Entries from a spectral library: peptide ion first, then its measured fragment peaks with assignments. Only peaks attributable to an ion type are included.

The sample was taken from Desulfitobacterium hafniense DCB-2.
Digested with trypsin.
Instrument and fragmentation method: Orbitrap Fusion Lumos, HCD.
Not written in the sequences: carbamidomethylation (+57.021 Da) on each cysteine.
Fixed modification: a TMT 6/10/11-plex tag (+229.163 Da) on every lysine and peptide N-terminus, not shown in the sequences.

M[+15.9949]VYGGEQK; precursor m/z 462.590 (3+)
101.071 5 <immonium Q>
102.055 21 <immonium E>
115.051 6 <int(GG)>
136.076 96 <immonium Y>
159.077 8 <int(GE-CO)>
187.072 11 <int(GE)>
221.093 3 <int(YG)>
230.171 62 <tag ion>
244.094 5 <int(GGE)>
244.159 13 <y2-NH3(2+)>
278.115 2 <int(YGG)>
358.267 4 <y1-H2O>
359.251 2 <y1-NH3>
376.278 100 <y1>
377.208 68 <b1>
412.278 30 <b2-CH4SO>
448.282 22 <a2>
476.277 65 <b2>
486.327 6 <y2-H2O>
487.311 47 <y2-NH3>
504.337 49 <y2>
575.342 18 <b3-CH4SO>
611.346 5 <a3>
615.372 6 <y3-H2O>
632.364 21 <b4-CH4SO>
639.341 9 <b3>
689.386 22 <b5-CH4SO>
696.363 10 <b4>
729.413 4 <y5-H2O>
730.404 4 <y5-NH3>
747.424 11 <y5>
753.384 11 <b5>
818.429 7 <b6-CH4SO>
P(correct): 0.99

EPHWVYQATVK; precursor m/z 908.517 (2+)
110.072 11 <immonium H>
136.076 7 <immonium Y>
207.125 12 <int(PH-CO)>
230.171 99 <tag ion>
235.120 100 <int(PH)>
292.130 5 <int(YQ)>
296.152 8 <int(HW-CO)>
324.148 8 <int(HW)>
331.220 54 <a1>
359.215 80 <b1>
376.278 65 <y1>
421.201 40 <int(PHW)>
456.269 23 <b2>
475.347 32 <y2>
520.271 16 <int(PHWV)>
565.334 27 <a3>
576.395 29 <y3>
593.328 62 <b3>
647.433 44 <y4>
683.332 11 <int(PHWVY)>
729.412 13 <y10(2+)>
751.413 48 <a4>
758.469 8 <y5-NH3>
775.492 27 <y5>
779.408 47 <b4>
850.478 7 <a5>
878.477 29 <b5>
938.556 70 <y6>
1037.625 45 <y7>
1041.539 12 <b6>
1169.605 10 <b7>
1223.704 36 <y8>
1240.636 8 <b8>
1341.678 9 <b9>
1457.816 20 <y10>
P(correct): 0.99

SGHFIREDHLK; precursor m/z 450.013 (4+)
110.072 100 <immonium H>
112.088 4 <immonium R-NH3>
120.082 28 <immonium F>
230.172 44 <tag ion>
256.147 15 <b3(2+)>
317.205 12 <b1>
329.682 8 <b4(2+)>
346.230 5 <a2>
374.227 34 <b2>
376.279 81 <y1>
391.210 11 <b8(3+)>
455.761 3 <b6-NH3(2+)>
464.276 5 <b6(2+)>
483.292 10 <a3>
489.364 35 <y2>
511.287 26 <b3>
514.265 7 <int(IRED)>
528.798 3 <b7(2+)>
570.345 7 <y7(2+)>
577.802 4 <b8-NH3(2+)>
586.311 55 <b8(2+)>
626.423 9 <y3>
643.880 10 <y8(2+)>
645.834 4 <b9-H2O(2+)>
654.841 8 <b9(2+)>
658.356 5 <b4>
P(correct): 0.99

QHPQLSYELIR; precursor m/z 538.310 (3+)
101.072 1 <immonium Q>
110.072 15 <immonium H>
136.077 7 <immonium Y>
158.094 3 <y1-NH3>
175.120 22 <y1>
198.125 12 <int(PQ-CO)>
199.182 2 <int(LI-CO)>
214.156 3 <int(QL-CO)>
215.140 1 <int(EL-CO)>
223.109 6 <int(SY-CO)>
226.120 37 <int(PQ)>
227.177 2 <int(LI)>
230.172 15 <tag ion>
235.120 1 <int(HP)>
242.152 1 <int(QL)>
243.136 2 <int(EL)>
248.149 6 <b2(2+)>
251.104 6 <int(SY)>
265.120 1 <int(YE-CO)>
271.178 7 <y2-NH3>
288.205 4 <y2>
293.115 6 <int(YE)>
296.676 4 <b3(2+)>
330.236 21 <a1>
339.205 5 <int(PQL)>
358.232 83 <b1>
360.706 22 <b4(2+)>
380.148 11 <int(SYE)>
384.263 4 <y3-NH3>
401.290 13 <y3>
406.200 3 <int(YEL)>
417.248 3 <b5(2+)>
426.238 2 <int(PQLS)>
451.759 5 <b6-H2O(2+)>
460.765 3 <b6(2+)>
467.297 42 <a2>
478.265 1 <b2-NH3>
493.233 8 <int(LSYE)>
495.292 100 <b2>
502.286 3 <y8-H2O(2+)>
502.787 3 <y8-H2O(2+) 13C>
512.323 2 <y4-H2O>
513.306 1 <y4-NH3>
530.334 11 <y4>
533.292 1 <b7-H2O(2+)>
533.793 2 <b7-H2O(2+) 13C>
542.298 2 <b7(2+)>
551.305 4 <y9-NH3(2+)>
559.818 2 <y9(2+)>
693.398 16 <y5>
718.347 1 <int(PQLSYE)>
720.404 3 <b4>
762.419 2 <y6-H2O>
780.430 56 <y6>
875.503 3 <y7-H2O>
893.515 59 <y7>
903.500 2 <b6-NH3>
1003.563 3 <y8-H2O>
1004.549 23 <y8-NH3>
1021.574 24 <y8>
1083.589 1 <b7>
1118.627 9 <y9>
1119.630 10 <y9 13C>
P(correct): 0.99

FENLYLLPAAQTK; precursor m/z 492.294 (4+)
101.071 7 <immonium Q>
102.056 12 <immonium E>
120.081 57 <immonium F>
136.076 83 <immonium Y>
230.172 67 <tag ion>
239.167 6 <y2(2+)>
240.136 23 <int(PAA)>
282.183 6 <int(LPA)>
294.192 6 <y3-H2O(2+)>
349.246 12 <a1>
368.196 7 <int(PAAQ)>
376.278 84 <y1>
377.241 33 <b1>
413.755 13 <y6-H2O(2+)>
422.761 15 <y6(2+)>
477.327 53 <y2>
478.290 8 <a2>
506.285 35 <b2>
587.375 10 <y3-H2O>
588.360 15 <y3-NH3>
592.333 20 <a3>
605.386 20 <y3>
620.328 100 <b3>
658.414 9 <y4-H2O>
676.423 23 <y4>
705.418 21 <a4>
729.449 7 <y5-H2O>
733.413 55 <b4>
747.461 10 <y5>
826.504 6 <y6-H2O>
844.513 13 <y6>
879.454 9 <b5-NH3>
896.477 29 <b5>
1009.563 22 <b6>
P(correct): 0.99